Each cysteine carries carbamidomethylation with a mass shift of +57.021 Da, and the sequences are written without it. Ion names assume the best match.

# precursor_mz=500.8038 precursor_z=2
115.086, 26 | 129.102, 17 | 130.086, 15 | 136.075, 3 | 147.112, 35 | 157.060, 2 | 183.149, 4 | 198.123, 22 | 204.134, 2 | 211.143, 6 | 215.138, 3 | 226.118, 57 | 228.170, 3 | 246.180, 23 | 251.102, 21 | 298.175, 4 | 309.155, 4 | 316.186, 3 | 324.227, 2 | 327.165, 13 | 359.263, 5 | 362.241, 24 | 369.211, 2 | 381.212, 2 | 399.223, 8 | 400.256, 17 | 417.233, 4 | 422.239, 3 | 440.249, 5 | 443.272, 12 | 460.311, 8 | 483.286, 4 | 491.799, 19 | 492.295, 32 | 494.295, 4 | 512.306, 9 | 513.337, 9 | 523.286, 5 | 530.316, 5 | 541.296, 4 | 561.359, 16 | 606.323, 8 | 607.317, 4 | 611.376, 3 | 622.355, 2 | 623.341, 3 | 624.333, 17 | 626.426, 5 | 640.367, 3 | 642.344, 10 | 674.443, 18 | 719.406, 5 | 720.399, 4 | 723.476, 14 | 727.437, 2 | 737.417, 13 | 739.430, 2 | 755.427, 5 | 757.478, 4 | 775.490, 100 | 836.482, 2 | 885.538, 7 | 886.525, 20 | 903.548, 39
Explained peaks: {"y_1-H2O": 129.102, "y_1-NH3": 130.086, "y_1": 147.112, "a_2": 198.123, "TL internal": 215.138, "b_2": 226.118, "y_2-H2O": 228.170, "y_2": 246.180, "TLT-H2O internal": 298.175, "b_3-H2O": 309.155, "TLT internal": 316.186, "b_3": 327.165, "y_3": 359.263, "TLTT internal": 417.233, "b_4-H2O": 422.239, "b_4": 440.249, "y_8-H2O^2": 443.272, "y_4": 460.311, "p-H2O^2": 491.799, "p-NH3^2": 492.295, "b_5-H2O": 523.286, "b_5": 541.296, "y_5": 561.359, "b_6-H2O": 624.333, "b_6": 642.344, "y_6": 674.443, "a_7": 727.437, "b_7-H2O": 737.417, "b_7": 755.427, "y_7-H2O": 757.478, "y_7": 775.490, "b_8-H2O": 836.482, "y_8-H2O": 885.538, "y_8-NH3": 886.525, "y_8": 903.548}
Top hit: PQTLTTIVK (prob. 0.99)
Modifications: none
Chemical formula: C45H81N11O14
Precursor mass error: -3.4 ppm
Matched intensity: 73%
Backbone bonds with an ion: 8 of 8
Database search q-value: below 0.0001
Observed mass: 999.593 Da
Peptide ends: one end was not made by the enzyme
Stretches of unproven order: none

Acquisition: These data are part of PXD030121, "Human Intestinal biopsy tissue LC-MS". The biological material was derived from Homo sapiens. Sample details: material: colon biopsy tissue; clinical group: severe ulcerative colitis; treatment: none (no infliximab history). Digestion was done with trypsin. Fragment spectra were generated by HCD and measured on Orbitrap Exploris 480.